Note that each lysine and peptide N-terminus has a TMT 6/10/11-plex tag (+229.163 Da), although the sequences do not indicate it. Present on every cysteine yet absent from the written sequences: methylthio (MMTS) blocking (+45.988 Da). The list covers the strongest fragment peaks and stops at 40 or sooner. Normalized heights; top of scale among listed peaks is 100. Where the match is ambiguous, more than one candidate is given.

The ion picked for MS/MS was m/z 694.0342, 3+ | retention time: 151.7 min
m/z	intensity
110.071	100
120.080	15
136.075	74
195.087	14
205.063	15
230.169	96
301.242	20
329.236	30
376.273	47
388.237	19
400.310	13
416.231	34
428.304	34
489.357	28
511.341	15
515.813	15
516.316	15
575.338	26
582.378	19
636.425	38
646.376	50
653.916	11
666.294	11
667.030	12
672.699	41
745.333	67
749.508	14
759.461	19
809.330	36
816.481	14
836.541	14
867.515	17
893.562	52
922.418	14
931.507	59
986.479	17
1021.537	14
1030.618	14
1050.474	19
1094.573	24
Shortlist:
- GEM(ox)MDLQHGSLFLK: toss-up
- GEMM(ox)DLQHGSLFLK: toss-up
Peak labels (first sequence): 110.071: immonium H, 120.080: immonium F, 230.169: cleaved tag, 376.273: y1, 388.237: a2, 416.231: b2, 489.357: y2, 515.813: y7^2, 516.316: y7^2+i, 636.425: y3, 666.294: b10^2, 672.699: prec-CH4SO^3, 745.333: b5-CH4SO, 749.508: y4, 809.330: b5, 836.541: y5, 893.562: y6, 922.418: b6, 986.479: b7-CH4SO, 1030.618: y7, 1050.474: b7

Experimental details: Species listed for the study: Mus musculus and Rattus norvegicus. The protease used was trypsin. Instrument of acquisition: Q Exactive HF.